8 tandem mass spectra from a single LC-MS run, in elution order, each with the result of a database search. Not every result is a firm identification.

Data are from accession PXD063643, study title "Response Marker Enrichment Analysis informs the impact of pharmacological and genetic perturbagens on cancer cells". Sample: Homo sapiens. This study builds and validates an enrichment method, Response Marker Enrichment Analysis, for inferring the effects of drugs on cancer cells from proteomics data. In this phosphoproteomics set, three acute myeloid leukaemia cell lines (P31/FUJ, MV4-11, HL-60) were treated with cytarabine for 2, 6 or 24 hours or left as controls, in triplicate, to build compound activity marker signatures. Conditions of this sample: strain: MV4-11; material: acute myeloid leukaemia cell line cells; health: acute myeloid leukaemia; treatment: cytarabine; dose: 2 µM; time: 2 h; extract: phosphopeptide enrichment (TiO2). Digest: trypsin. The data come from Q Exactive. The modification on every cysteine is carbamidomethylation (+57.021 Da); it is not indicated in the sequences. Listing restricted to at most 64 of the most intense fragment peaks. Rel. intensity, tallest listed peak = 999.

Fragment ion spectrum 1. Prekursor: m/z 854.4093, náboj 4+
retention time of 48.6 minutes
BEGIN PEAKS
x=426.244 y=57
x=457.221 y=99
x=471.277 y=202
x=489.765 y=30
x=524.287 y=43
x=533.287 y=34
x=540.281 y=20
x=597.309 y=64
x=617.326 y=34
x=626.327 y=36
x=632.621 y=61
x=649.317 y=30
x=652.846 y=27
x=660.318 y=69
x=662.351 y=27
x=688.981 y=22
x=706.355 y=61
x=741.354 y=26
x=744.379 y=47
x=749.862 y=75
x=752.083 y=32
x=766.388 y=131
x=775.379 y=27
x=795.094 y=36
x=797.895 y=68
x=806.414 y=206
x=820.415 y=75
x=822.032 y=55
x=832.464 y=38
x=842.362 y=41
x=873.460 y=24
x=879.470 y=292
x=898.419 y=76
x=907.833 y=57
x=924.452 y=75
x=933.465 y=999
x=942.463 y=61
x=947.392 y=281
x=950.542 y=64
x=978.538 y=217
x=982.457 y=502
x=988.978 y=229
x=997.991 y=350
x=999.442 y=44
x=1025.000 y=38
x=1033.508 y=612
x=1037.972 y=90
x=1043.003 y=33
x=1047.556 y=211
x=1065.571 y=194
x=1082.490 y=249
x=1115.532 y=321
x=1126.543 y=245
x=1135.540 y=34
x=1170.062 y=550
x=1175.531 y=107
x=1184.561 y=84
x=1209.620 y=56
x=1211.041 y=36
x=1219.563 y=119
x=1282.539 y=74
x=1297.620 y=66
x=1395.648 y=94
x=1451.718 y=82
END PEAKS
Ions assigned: 933.465 -> y17-H3PO4++ | 1033.508 -> y19-H3PO4++ | 1170.062 -> y21-H3PO4++ | 982.457 -> y17++ | 997.991 -> y18-H3PO4++ | 879.470 -> b9 | 1082.490 -> y19++ | 1126.543 -> y20-H3PO4++ | 978.538 -> b10 | 1047.556 -> b11-H2O | 471.277 -> y4 | 1065.571 -> b11 | 766.388 -> b8 | 1175.531 -> y20++ | 1395.648 -> y25-NH3++ | 1037.972 -> y18-H2O++ | 1451.718 -> b14 | 820.415 -> y15-H3PO4++ | 597.309 -> y6-H3PO4 | 950.542 -> a10 | 744.379 -> y7-H3PO4 | 524.287 -> b11-H2O++ | 842.362 -> y7 | 626.327 -> b12++ | 533.287 -> b11++ | 617.326 -> b12-H2O++ | 489.765 -> b10++ | 652.846 -> b13-H2O++ | 540.281 -> y5-H3PO4
Peptide matches:
  EGRPPATGLVSWAEPEQRPEASVQFGS[+79.9663]PQAR - 0.90
PTMs: phosphorylation on S27
Calculated mass: 3413.6154 Da
Protein: Transmembrane protein C16orf54 (C16orf54, Q6UWD8)

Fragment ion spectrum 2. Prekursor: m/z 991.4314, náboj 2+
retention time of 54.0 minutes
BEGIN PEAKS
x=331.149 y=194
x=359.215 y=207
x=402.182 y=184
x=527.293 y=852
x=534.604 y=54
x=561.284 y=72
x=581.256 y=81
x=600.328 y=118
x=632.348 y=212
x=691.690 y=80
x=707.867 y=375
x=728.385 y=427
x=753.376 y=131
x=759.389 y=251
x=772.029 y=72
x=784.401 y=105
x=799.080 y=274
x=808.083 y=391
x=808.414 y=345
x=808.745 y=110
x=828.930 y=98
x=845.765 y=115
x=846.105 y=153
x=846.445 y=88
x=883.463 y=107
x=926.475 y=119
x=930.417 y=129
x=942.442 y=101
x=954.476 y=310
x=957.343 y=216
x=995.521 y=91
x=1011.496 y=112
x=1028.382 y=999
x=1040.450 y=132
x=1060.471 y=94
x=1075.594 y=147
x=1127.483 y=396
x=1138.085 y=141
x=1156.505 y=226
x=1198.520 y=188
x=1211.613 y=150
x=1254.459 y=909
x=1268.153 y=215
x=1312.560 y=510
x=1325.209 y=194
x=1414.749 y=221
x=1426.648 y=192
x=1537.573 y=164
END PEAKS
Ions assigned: 1028.382 -> b10 | 1254.459 -> b12 | 728.385 -> y7 | 954.476 -> y9 | 1156.505 -> b12-H3PO4 | 957.343 -> b9 | 1537.573 -> b15 | 930.417 -> b10-H3PO4 | 942.442 -> prec-H3PO4++ | 581.256 -> int. PEPGEA
Peptide matches:
  RGSTS[+79.9663]GAMEAPEPGEALEL - 0.25
  RGS[+79.9663]TSGAMEAPEPGEALEL - 0.20
  RGST[+79.9663]SGAMEAPEPGEALEL - 0.15
Too few site-determining ions to place the modification firmly.

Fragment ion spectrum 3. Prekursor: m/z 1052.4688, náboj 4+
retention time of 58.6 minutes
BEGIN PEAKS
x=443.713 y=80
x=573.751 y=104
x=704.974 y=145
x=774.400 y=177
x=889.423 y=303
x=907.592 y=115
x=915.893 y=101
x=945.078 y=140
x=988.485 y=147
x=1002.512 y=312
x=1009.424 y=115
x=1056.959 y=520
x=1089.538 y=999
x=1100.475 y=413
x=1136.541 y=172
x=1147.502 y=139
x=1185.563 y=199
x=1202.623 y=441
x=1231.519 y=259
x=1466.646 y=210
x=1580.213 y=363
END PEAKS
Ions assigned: 1089.538 -> y10 | 1202.623 -> y11 | 1002.512 -> y9 | 889.423 -> y8 | 1185.563 -> y21++ | 774.400 -> y7 | 1136.541 -> y21-H3PO4++
Peptide matches:
  NSIQNQESYEDGPCTITS[+79.9663]NKNSDNNLLSLDGLDNEVK with an M+1 precursor - 0.20
  NSIQNQESYEDGPCTITSNKNS[+79.9663]DNNLLSLDGLDNEVK with an M+1 precursor - 0.15
  NSIQNQESYEDGPCTIT[+79.9663]SNKNSDNNLLSLDGLDNEVK with an M+1 precursor - 0.10
Too few site-determining ions to place the modification firmly.

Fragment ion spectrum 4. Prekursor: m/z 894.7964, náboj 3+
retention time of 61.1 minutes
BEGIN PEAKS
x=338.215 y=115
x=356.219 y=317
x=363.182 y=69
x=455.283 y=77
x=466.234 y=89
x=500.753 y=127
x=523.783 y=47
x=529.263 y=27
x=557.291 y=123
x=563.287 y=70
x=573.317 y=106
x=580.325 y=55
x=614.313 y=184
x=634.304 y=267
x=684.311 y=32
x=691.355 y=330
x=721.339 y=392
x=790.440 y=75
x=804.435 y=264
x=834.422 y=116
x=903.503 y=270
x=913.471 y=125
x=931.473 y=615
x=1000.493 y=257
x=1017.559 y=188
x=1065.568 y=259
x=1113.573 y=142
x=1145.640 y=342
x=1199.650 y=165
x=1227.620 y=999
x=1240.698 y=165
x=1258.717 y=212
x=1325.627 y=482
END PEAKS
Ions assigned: 903.503 -> y7 | 1000.493 -> b10 | 1113.573 -> b11 | 913.471 -> b9 | 580.325 -> y9++
Peptide matches:
  GIELGDIQSSIES[+79.9663]IKQTQEEIKR with an M+1 precursor - 0.35
  GIELGDIQSS[+79.9663]IESIKQTQEEIKR with an M+1 precursor - 0.10
  GIELGDIQS[+79.9663]SIESIKQTQEEIKR with an M+1 precursor - 0.05
Too few site-determining ions to place the modification firmly.

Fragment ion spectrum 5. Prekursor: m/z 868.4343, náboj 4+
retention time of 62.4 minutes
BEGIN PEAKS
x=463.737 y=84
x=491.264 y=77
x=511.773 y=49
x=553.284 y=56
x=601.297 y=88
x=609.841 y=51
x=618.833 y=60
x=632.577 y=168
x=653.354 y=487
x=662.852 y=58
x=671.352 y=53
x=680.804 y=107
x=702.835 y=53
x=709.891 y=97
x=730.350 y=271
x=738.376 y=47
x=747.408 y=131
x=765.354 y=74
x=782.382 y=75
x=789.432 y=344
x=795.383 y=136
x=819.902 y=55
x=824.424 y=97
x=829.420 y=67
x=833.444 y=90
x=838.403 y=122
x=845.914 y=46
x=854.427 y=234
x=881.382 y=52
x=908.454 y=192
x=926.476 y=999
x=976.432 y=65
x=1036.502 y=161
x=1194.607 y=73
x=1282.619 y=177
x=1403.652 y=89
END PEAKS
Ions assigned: 926.476 -> y8 | 730.350 -> y6 | 854.427 -> y15++ | 908.454 -> y8-H2O | 1282.619 -> y11 | 747.408 -> b15-H3PO4++ | 838.403 -> b16-NH3++ | 833.444 -> b17-H3PO4++ | 463.737 -> y8++ | 491.264 -> b5-H3PO4 | 829.420 -> y7 | 618.833 -> b12-H3PO4++ | 702.835 -> b13-NH3++ | 511.773 -> b10-H3PO4++ | 845.914 -> y15-NH3++
Peptide matches:
  S[+79.9663]PPVQPHTPVTISLGTAPSLQNNQPVEFNHAI - 0.70
  SPPVQPHT[+79.9663]PVTISLGTAPSLQNNQPVEFNHAI - 0.20
Too few site-determining ions to place the modification firmly.
Protein: Paired amphipathic helix protein Sin3a (SIN3A, Q96ST3)

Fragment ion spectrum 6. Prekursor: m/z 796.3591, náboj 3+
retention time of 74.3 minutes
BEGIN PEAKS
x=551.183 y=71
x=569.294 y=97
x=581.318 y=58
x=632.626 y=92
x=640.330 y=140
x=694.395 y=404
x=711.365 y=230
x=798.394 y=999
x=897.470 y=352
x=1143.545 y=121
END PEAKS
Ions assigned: 798.394 -> y8 | 897.470 -> y9 | 711.365 -> y7 | 640.330 -> y6 | 1143.545 -> y11 | 569.294 -> y5
Peptide matches:
  VAS[+79.9663]M[+15.9949]PLISSTCDMVSAAYASTK with an M+1 precursor - 0.20
  VASM[+15.9949]PLISS[+79.9663]TCDMVSAAYASTK with an M+1 precursor - 0.20
  VASM[+15.9949]PLIS[+79.9663]STCDMVSAAYASTK with an M+1 precursor - 0.20
  VAS[+79.9663]MPLISSTCDM[+15.9949]VSAAYASTK with an M+1 precursor - 0.20
Too few site-determining ions to place the modification firmly.

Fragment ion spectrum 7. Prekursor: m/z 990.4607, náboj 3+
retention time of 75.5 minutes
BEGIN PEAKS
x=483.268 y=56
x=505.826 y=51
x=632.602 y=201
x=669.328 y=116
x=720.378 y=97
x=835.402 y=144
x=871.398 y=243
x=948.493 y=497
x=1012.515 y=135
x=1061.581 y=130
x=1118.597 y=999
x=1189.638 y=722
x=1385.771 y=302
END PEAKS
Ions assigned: 1118.597 -> y10 | 1189.638 -> y11 | 948.493 -> y8 | 1385.771 -> y13 | 871.398 -> b8-H3PO4 | 835.402 -> y7 | 1061.581 -> y9 | 669.328 -> b6-H3PO4 | 720.378 -> y6
Peptide matches:
  TQLAS[+79.9663]WSDPTEETGPVAGILDTETLEK with an M+1 precursor - 0.35
  TQLASWS[+79.9663]DPTEETGPVAGILDTETLEK with an M+1 precursor - 0.25
  T[+79.9663]QLASWSDPTEETGPVAGILDTETLEK with an M+1 precursor - 0.20
  TQLASWSDPTEET[+79.9663]GPVAGILDTETLEK with an M+1 precursor - 0.05
Too few site-determining ions to place the modification firmly.
Protein: Plectin (PLEC, Q15149)

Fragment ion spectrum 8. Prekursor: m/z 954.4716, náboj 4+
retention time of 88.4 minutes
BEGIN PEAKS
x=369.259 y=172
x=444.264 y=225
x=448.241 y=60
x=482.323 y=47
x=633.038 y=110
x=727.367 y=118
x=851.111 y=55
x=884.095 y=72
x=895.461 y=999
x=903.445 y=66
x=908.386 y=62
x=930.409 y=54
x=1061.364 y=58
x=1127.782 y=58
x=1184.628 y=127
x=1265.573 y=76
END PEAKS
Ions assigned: 895.461 -> y9 | 444.264 -> y4 | 1184.628 -> b12 | 727.367 -> y7 | 903.445 -> b9 | 448.241 -> y9++
Peptide matches:
  APPLPDSPQPLASS[+79.9663]PGPWGLEALAGGDLM[+15.9949]PAPADPTAR with an M+1 precursor - 0.55
  APPLPDSPQPLAS[+79.9663]SPGPWGLEALAGGDLM[+15.9949]PAPADPTAR with an M+1 precursor - 0.05
Too few site-determining ions to place the modification firmly.